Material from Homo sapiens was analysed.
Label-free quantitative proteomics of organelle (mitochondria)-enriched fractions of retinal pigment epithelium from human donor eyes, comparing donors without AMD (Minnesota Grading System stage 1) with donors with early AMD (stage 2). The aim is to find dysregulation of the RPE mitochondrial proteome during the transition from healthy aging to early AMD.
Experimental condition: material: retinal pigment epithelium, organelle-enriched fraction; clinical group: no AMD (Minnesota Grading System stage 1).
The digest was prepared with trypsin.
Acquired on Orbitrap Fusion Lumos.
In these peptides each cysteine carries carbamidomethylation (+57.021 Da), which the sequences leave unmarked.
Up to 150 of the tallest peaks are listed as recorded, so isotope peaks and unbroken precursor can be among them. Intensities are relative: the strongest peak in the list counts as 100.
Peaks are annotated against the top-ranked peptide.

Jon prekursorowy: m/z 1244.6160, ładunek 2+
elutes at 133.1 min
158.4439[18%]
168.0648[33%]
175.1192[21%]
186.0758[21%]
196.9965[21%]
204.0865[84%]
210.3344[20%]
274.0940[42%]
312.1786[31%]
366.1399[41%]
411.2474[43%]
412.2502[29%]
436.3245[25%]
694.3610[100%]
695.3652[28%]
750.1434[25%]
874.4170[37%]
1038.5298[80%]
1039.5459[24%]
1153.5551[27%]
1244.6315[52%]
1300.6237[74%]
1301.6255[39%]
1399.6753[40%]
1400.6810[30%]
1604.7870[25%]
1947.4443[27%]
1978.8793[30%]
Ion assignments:
y1 175.1192
y2 312.1786
y3 411.2474
y6 694.3610
y6 13C 695.3652
y10 1038.5298
y11 1153.5551
y12 1300.6237
y12 13C 1301.6255
y13 1399.6753
y13 13C 1400.6810
Top candidate: LALNVMADNFVFDGSSLPADVHR [probable]
Calculated mass: 2487.2216 Da
Precursor error: -1.7 ppm
Protein match: Lipid scramblase CLPTM1L (CLPTM1L, Q96KA5)
Position in protein: 174-196